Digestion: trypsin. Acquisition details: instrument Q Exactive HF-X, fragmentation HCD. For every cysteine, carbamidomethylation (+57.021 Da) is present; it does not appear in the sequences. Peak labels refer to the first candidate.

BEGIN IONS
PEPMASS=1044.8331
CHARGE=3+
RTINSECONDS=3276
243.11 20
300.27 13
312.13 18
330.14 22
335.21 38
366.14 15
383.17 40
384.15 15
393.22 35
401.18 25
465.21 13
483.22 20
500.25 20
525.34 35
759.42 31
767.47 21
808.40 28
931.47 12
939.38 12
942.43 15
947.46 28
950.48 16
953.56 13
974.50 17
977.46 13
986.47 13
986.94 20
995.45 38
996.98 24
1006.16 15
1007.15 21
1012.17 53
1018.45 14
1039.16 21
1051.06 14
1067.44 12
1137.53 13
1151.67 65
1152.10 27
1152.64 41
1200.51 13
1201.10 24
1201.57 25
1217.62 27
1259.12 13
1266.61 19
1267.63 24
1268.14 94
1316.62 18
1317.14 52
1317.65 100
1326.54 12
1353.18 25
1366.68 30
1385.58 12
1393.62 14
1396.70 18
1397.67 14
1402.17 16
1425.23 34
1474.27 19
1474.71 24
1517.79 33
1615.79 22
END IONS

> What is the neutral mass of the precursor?
Mass (neutral) 3131.477 Da, computed as (m/z − 1.00728) × 3.

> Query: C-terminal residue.
Arginine, written R.

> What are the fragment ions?
393.22  y3 +PDR[Label:13C(6)]
525.34  y4 +K[Label:2H(4)]
767.47  y6 +LE
953.56  y8 +SV
1151.67  y10 +PT
1615.79  y14
808.40  y14(2+)
931.47  y16(2+) +NK[Label:2H(4)]
1201.10  y21(2+)
1266.61  y22(2+) +M
1317.14  y23(2+) +T
1366.68  y24(2+) +V
1402.17  y25(2+) +A
243.11  b3 +NAG
330.14  b4 +S
401.18  b5 +A
500.25  b6 +V
1200.51  b12
1385.58  b14 +AN
759.42  y14-H3PO4(2+)
1051.06  y19-H3PO4(2+)
1152.10  y21-H3PO4(2+)
1217.62  y22-H3PO4(2+)
1268.14  y23-H3PO4(2+)
1353.18  y25-H3PO4(2+)
1396.70  y26-H3PO4(2+)
1425.23  y27-H3PO4(2+)
312.13  b4-H2O
383.17  b5-H2O
384.15  b5-NH3
483.22  b6-NH3
942.43  b19-H3PO4(2+)
1012.17  precursor-H3PO4(3+)
1039.16  precursor-NH3(3+)
1317.65  y23(2+) isotope

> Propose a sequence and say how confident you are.
1. NAGSAVTMSDEHANK[Label:2H(4)]PAES[Phospho]PTSVLEK[Label:2H(4)]PDR[Label:13C(6)] - 0.99